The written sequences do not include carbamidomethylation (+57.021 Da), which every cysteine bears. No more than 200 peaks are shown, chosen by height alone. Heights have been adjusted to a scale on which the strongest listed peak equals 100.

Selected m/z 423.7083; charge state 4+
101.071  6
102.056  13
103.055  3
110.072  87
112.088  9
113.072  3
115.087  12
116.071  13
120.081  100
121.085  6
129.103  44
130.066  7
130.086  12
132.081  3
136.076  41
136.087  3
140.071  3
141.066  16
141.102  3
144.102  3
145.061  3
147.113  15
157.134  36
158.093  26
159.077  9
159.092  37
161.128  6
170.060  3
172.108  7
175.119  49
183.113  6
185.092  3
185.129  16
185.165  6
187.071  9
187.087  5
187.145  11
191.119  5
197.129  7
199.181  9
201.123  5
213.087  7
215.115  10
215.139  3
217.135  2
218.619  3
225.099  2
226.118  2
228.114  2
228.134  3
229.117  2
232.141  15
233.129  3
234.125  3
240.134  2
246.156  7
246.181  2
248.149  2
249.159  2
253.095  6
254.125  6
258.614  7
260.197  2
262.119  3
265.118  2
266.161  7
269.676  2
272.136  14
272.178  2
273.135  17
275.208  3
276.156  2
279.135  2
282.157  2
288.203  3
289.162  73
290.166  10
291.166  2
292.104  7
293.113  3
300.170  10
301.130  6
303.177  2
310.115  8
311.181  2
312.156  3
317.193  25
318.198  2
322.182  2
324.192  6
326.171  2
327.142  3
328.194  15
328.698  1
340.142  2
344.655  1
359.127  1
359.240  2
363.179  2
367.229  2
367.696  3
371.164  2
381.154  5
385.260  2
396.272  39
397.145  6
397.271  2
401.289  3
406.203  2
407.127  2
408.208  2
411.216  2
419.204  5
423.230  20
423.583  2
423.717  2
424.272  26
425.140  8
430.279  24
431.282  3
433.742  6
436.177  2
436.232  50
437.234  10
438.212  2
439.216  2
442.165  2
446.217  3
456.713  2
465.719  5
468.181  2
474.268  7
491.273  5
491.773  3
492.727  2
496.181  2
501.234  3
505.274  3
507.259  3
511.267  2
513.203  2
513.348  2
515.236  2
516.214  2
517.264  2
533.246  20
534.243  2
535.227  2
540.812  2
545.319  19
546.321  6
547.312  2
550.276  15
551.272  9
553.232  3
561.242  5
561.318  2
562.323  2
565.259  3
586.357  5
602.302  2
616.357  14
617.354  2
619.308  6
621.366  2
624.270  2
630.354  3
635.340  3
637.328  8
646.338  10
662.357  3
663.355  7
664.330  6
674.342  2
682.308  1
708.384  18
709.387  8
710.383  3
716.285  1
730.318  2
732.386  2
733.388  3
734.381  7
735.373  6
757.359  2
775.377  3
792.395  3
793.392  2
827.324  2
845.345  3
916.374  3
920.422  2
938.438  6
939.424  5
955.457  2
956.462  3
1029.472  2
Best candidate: LADGDHKYELNFGGR
Assignment confidence: 0.99
Backbone bonds with an ion: 9 of 14; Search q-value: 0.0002; Taxon: Neurospora crassa
Peak assignments: 175.119 is y1, 232.141 is y2, 289.162 is y3, 436.232 is y4, 218.619 is y4++, 550.276 is y5, 663.355 is y6, 792.395 is y7, 955.457 is y8, 185.129 is b2, 1029.472 is b9, 515.236 is b9++, 158.093 is y1-NH3, 215.115 is y2-NH3, 272.136 is y3-NH3, 533.246 is y5-NH3, 646.338 is y6-NH3, 775.377 is y7-NH3, 938.438 is y8-NH3, 602.302 is y10-NH3++, 157.134 is a2, 419.204 is p-H2O++++, 159.077 is int AD-CO, 187.071 is int AD, 225.099 is int DH-CO, 228.134 is int LN, 234.125 is int NF-CO, 253.095 is int DH, 262.119 is int NF, 265.118 is int YE-CO, 266.161 is int HK, 293.113 is int YE, 310.115 is int GDH, 425.140 is int DGDH, 438.212 is int GDHK, 102.056 is immonium E, 110.072 is immonium H, 112.088 is immonium R-NH3, 120.081 is immonium F, 136.076 is immonium Y, 121.085 is immonium F isotope, 290.166 is y3 isotope, 437.234 is y4 isotope, 793.392 is y7 isotope

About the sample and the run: Sampled organism(s): Neurospora crassa. Recorded for this sample: strain: FGSC 2489; genotype: wild type; medium: Vogel's salts, pre-grown on 2% sucrose; treatment: D-galacturonic acid + L-rhamnose; dose: 1 mM each; time: 2 minute. Protease: trypsin. Spectrometer: Q Exactive.